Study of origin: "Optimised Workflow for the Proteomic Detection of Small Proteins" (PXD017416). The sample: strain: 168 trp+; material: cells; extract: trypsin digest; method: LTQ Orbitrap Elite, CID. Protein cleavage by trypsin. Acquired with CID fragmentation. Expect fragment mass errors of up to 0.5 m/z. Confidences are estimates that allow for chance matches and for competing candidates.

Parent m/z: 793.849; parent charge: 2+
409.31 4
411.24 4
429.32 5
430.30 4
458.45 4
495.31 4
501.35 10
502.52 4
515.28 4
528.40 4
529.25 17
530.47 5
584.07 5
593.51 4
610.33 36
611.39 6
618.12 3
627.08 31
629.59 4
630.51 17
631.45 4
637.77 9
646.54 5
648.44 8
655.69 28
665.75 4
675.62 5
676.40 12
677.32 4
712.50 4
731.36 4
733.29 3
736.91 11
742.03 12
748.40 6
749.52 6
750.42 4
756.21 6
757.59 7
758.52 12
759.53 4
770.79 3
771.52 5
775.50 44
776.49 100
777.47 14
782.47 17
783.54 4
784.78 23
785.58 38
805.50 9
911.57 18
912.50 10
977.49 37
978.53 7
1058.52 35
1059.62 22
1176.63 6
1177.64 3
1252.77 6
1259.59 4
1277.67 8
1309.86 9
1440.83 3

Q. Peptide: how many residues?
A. 13 residues long.

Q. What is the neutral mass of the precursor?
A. Using (m/z − 1.00728) × 2, the mass is 1585.683 Da.

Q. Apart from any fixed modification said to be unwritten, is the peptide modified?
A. Yes, namely carbamidomethylation on H4.

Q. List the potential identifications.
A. NYGH[+57.0215]FEGDAQTYK
Estimated confidence: 0.85

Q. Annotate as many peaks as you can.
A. y3 (411.24) | a4 (501.35) | b4 (529.25) | y5-NH3 (593.51) | y5 (610.33) | y5 iso1 (611.39) | y10 2+ (627.08) | a5 (648.44) | y11 2+ (655.69) | b5 (676.40) | b5 iso1 (677.32) | y12 2+ (736.91) | y7 (782.47) | y7 iso1 (783.54) | precursor-H2O 2+ (784.78) | b6 (805.50) | y8 (911.57) | y8 iso1 (912.50) | b8 (977.49) | b8 iso1 (978.53) | y9 (1058.52) | y9 iso1 (1059.62) | b10 (1176.63) | b10 iso1 (1177.64) | y10 (1252.77) | b11-H2O (1259.59) | b11 (1277.67) | y11 (1309.86) | b12 (1440.83)

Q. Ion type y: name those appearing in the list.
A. y3, y5, y7, y8, y9, y10, y11 and y12.